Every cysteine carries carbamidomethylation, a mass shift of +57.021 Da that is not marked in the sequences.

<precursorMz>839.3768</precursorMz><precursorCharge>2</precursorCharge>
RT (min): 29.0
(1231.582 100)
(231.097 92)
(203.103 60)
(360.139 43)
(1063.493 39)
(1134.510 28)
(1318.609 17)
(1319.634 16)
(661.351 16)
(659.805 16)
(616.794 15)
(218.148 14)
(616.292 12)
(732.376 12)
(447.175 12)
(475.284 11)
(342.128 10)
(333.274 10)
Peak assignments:
  218.15 y2 +AK
  475.28 y4 +KE
  661.35 y6 +GE
  732.38 y7 +A
  1063.49 y10 +SDE
  1134.51 y11 +A
  1231.58 y12 +P
  616.29 y12^2
  1318.61 y13 +S
  659.81 y13^2
  231.10 b2 +TE
  360.14 b3 +E
  447.18 b4 +S
  342.13 b3-H2O
  203.10 a2
  616.79 y12^2 13C
Candidate sequences: {"TEESPASDEAGEKEAK": "confident, 99%"}
Formula: C67H108N18O32
Mass error: +0.8 ppm
Organism: Macaca mulatta
Measured neutral mass: 1676.739 Da
Order not fixed by the main ion series: T1-E2, S7-E9, G11-E12, K13-E14, A15-K16

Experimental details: The study's record names Macaca mulatta and Rattus norvegicus. Sample details: material: dorsolateral prefrontal cortex; time: 25.3 years of age; age group: aged; extract: heat-stable fraction, total lysate (unenriched). The protein sample was treated with trypsin for digestion. Mass spectrometer: Q Exactive.